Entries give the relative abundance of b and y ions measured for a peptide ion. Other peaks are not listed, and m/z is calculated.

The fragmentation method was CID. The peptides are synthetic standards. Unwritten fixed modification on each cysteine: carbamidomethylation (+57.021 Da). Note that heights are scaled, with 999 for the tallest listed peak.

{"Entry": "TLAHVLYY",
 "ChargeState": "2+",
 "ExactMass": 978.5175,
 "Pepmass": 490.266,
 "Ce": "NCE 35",
 "MZ": [182.0812, 215.1390, 345.1445, 383.2001, 399.7291, 423.2350, 458.2286, 522.3035, 557.2970, 635.3875, 694.3559, 765.3930, 798.4509],
 "int": [450, 60, 430, 10, 130, 20, 40, 40, 20, 460, 10, 190, 999],
 "annotation": ["y1", "b2", "y2", "y6^2", "b7^2", "b4", "y3", "b5", "y4", "b6", "y5", "y6", "b7"]}

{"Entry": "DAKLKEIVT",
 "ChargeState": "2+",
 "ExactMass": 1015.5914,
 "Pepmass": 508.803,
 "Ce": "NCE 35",
 "MZ": [187.0713, 219.1339, 278.6763, 315.1663, 343.1976, 399.7396, 415.7709, 428.2504, 449.2738, 451.2895, 461.2606, 556.3453, 589.3555, 685.3879, 702.4396, 798.4720, 830.5346, 897.5404],
 "int": [73, 73, 10, 52, 42, 62, 291, 166, 999, 697, 104, 52, 135, 73, 250, 198, 31, 219],
 "annotation": ["b2", "y2", "b5^2", "b3", "b6^2", "b7^2", "y7^2", "b4", "b8^2", "y8^2", "y4", "b5", "y5", "b6", "y6", "b7", "y7", "b8"]}

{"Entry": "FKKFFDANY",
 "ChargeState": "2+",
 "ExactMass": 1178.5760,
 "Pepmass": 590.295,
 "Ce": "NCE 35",
 "MZ": [182.0812, 276.1707, 296.1241, 349.7049, 367.1612, 404.2656, 407.2183, 442.7369, 452.7136, 482.1881, 499.7584, 516.7611, 551.3340, 629.2566, 698.4025, 776.3250, 813.4294, 884.4665, 904.4199, 998.5094],
 "int": [90, 180, 410, 40, 130, 80, 30, 60, 20, 160, 999, 90, 140, 60, 230, 80, 320, 260, 519, 250],
 "annotation": ["y1", "b2", "y2", "b5^2", "y3", "b3", "b6^2", "b7^2", "y7^2", "y4", "b8^2", "y8^2", "b4", "y5", "b5", "y6", "b6", "b7", "y7", "b8"]}

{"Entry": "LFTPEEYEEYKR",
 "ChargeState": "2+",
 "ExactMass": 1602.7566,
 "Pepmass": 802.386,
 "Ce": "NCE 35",
 "MZ": [261.1598, 362.2074, 466.2773, 508.7378, 573.2591, 595.3198, 621.7855, 672.3093, 717.3454, 724.3624, 745.8436, 887.4258, 1009.4513, 1016.4683, 1145.5110, 1242.5637, 1301.5573, 1343.6113],
 "int": [40, 60, 40, 30, 30, 40, 999, 729, 10, 50, 60, 70, 10, 60, 30, 350, 10, 80],
 "annotation": ["b2", "b3", "y3", "y7^2", "y8^2", "y4", "y9^2", "y10^2", "b6", "y5", "y11^2", "y6", "b8", "y7", "y8", "y9", "b10", "y10"]}

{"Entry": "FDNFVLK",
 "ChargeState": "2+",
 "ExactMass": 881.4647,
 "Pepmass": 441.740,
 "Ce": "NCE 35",
 "MZ": [147.1128, 260.1969, 263.1026, 359.2653, 377.1456, 506.3337, 524.2140, 620.3766, 623.2824, 735.4036, 736.3665],
 "int": [120, 210, 390, 120, 60, 160, 50, 999, 80, 490, 270],
 "annotation": ["y1", "y2", "b2", "y3", "b3", "y4", "b4", "y5", "b5", "y6", "b6"]}

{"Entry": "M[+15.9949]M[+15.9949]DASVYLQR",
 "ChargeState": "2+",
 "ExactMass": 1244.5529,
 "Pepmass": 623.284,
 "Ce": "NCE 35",
 "MZ": [175.1190, 295.0781, 303.1775, 410.1050, 416.2616, 476.2484, 481.1421, 549.7661, 568.1741, 579.3250, 667.2426, 678.3933, 765.4254, 830.3059, 836.4625, 943.3900, 951.4894, 1071.4485, 1098.5248],
 "int": [10, 180, 230, 180, 400, 30, 360, 100, 150, 999, 100, 360, 719, 90, 350, 80, 699, 60, 60],
 "annotation": ["y1", "b2", "y2", "b3", "y3", "y8^2", "b4", "y9^2", "b5", "y4", "b6", "y5", "y6", "b7", "y7", "b8", "y8", "b9", "y9"]}

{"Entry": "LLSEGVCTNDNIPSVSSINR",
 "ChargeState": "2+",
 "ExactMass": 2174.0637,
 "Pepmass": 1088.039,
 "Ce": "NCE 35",
 "MZ": [489.2780, 576.3100, 675.3784, 762.4105, 859.4632, 860.4182, 931.4391, 972.5472, 974.9551, 1201.6172, 1203.5310, 1315.6600, 1316.6151, 1416.7078, 1576.7384, 1599.7683, 1686.8003, 1732.8282, 1886.9164],
 "int": [30, 140, 20, 20, 999, 330, 20, 50, 50, 30, 30, 50, 350, 50, 90, 60, 20, 20, 10],
 "annotation": ["y4", "y5", "y6", "y7", "y8", "b8", "y17^2", "y9", "y18^2", "y11", "b11", "y12", "b12", "y13", "y14", "b15", "b16", "y16", "b18"]}

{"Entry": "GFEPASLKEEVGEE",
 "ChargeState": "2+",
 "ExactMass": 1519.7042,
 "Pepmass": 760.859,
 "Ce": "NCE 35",
 "MZ": [277.1030, 334.1245, 415.7240, 431.1925, 433.1929, 480.2453, 502.2296, 544.7666, 545.7668, 562.2355, 589.2617, 594.3008, 622.8115, 658.8145, 687.3328, 691.2781, 702.3457, 732.3486, 819.3730, 830.4407, 932.4571, 959.4833, 1019.4891, 1088.5259, 1090.5262, 1187.5790, 1244.6157, 1316.6216, 1373.6583],
 "int": [20, 170, 30, 20, 100, 10, 70, 20, 20, 20, 70, 729, 30, 190, 939, 50, 180, 10, 230, 30, 160, 50, 160, 180, 50, 999, 90, 10, 40],
 "annotation": ["y2", "y3", "b8^2", "b4", "y4", "b9^2", "b5", "b10^2", "y10^2", "y5", "b6", "b11^2", "b12^2", "y12^2", "b13^2", "y6", "b7", "y13^2", "y7", "b8", "y8", "b9", "y9", "b10", "y10", "y11", "b12", "y12", "b13"]}

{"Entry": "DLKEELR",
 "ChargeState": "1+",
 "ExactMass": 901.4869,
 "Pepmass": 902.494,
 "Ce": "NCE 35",
 "MZ": [288.2030, 417.2456, 486.2558, 546.2882, 615.2985, 674.3832, 728.3825, 787.4672],
 "int": [80, 80, 30, 20, 30, 40, 40, 999],
 "annotation": ["y2", "y3", "b4", "y4", "b5", "y5", "b6", "y6"]}